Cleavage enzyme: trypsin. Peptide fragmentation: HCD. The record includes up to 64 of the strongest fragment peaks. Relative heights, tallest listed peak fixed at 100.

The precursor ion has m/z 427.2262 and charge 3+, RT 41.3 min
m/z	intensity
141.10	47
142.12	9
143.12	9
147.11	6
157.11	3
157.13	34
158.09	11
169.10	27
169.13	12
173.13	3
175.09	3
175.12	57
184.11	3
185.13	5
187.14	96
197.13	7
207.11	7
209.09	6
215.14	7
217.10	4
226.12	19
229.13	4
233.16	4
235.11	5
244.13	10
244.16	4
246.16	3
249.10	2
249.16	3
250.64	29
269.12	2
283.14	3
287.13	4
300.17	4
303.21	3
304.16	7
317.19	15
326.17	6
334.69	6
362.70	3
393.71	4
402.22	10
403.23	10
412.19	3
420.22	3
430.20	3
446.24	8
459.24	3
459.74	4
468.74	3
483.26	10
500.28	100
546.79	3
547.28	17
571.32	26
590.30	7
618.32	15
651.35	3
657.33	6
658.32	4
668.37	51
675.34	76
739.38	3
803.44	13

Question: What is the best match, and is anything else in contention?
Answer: TLFDKGATEAAR (prob. 99%)

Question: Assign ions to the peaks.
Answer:
y1	175.12
y2	246.16
y3	317.19
y4	446.24
y5	547.28
y6	618.32
y7	675.34
y8	803.44
y8²⁺	402.22
y9²⁺	459.74
b2	215.14
y1-H2O	157.11
y1-NH3	158.09
y2-NH3	229.13
y3-NH3	300.17
y7-H2O	657.33
y7-NH3	658.32
y8-NH3²⁺	393.71
b2-H2O	197.13
a2	187.14
internal-DK	244.13
Apparently also in the isolation window: ALPAPVER/2 at m/z 426.75, with b2 185.13, y2 304.16, y3 403.23, y4 500.28, y5 571.32, y6 668.37